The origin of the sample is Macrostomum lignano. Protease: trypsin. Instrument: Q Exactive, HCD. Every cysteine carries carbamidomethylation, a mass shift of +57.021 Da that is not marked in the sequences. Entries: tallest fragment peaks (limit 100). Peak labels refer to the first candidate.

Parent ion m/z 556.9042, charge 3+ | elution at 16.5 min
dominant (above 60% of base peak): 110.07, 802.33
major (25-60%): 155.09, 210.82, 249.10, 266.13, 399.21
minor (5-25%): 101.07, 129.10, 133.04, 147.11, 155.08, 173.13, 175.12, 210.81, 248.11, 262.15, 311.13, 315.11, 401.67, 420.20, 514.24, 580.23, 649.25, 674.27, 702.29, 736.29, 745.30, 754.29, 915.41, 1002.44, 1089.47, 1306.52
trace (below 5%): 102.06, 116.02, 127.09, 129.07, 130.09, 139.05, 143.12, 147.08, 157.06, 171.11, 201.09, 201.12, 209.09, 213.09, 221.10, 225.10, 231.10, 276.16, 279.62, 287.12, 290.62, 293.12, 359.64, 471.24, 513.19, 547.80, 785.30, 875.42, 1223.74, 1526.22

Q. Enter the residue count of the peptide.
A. 15 residues in total.

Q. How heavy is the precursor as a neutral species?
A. The expression (m/z − 1.00728) × 3 evaluates to 1667.691 Da.

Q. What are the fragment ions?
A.
- 175.12: y1 +R
- 262.15: y2 +S
- 399.21: y3 +H
- 514.24: y4 +D
- 674.27: y5 +C
- 745.30: y6 +A
- 802.33: y7 +G
- 401.67: y7(2+)
- 915.41: y8 +L
- 1002.44: y9 +S
- 1089.47: y10 +S
- 1306.52: y12 +GC
- 702.29: y13(2+) +P
- 266.13: b2 +HQ
- 420.20: b4 +PG
- 580.23: b5 +C
- 290.62: b5(2+)
- 754.29: b7 +SS
- 785.30: y7-17
- 248.11: b2-18
- 249.10: b2-17
- 649.25: b6-18
- 736.29: b7-18
- 127.09: int. PG-28
- 129.07: int. GA
- 143.12: int. LG-28
- 155.08: int. PG
- 171.11: int. LG
- 173.13: int. SL-28
- 201.12: int. SL
- 225.10: int. HS
- 315.11: int. PGC
- 101.07: Q immonium
- 110.07: H immonium
- 133.04: C(cam) immonium

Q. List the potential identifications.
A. HQPGCSSLGACDHSR, probability 99%

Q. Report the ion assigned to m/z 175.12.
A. The peak at m/z 175.12 is the ion y1, which here means the last residue (R), charge 1+.